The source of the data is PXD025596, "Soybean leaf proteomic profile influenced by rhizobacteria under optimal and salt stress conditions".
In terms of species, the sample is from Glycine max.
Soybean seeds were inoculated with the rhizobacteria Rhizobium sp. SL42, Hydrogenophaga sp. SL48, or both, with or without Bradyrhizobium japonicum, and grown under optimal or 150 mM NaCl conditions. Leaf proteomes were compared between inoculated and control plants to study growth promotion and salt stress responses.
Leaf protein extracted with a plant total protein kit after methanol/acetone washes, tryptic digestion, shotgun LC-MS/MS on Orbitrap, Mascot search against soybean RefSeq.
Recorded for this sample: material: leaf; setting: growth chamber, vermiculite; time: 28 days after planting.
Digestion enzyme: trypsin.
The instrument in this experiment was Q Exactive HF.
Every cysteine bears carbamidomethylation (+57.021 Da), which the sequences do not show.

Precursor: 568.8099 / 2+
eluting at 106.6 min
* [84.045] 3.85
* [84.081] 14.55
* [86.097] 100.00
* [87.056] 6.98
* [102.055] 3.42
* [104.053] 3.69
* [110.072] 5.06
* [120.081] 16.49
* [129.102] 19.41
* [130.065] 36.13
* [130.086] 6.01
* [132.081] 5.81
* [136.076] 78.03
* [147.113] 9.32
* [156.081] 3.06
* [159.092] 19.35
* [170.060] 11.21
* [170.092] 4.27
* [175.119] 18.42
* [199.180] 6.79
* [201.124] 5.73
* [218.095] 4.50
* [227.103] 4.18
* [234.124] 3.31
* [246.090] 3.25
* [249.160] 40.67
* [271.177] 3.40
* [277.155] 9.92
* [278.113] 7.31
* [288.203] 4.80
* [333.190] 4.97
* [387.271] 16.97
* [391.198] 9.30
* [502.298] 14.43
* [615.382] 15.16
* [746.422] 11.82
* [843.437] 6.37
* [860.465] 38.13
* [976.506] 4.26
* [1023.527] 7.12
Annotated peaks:
175.12 → y1+
288.20 → y2+
387.27 → y3+
502.30 → y4+
615.38 → y5+
746.42 → y6+
860.47 → y7+
1023.53 → y8+
277.16 → b2+
391.20 → b3+
271.18 → y2-NH3+
843.44 → y7-NH3+
249.16 → a2+
218.10 → int NM-CO
246.09 → int NM
278.11 → int YN
86.10 → immonium L/I
87.06 → immonium N
104.05 → immonium M
136.08 → immonium Y
Call: LYNMIDVLR (99%)
Theoretical neutral mass: 1135.6060 Da; Error: -0.6 ppm; Matched intensity: 68%; Cleavages seen: 8 of 8; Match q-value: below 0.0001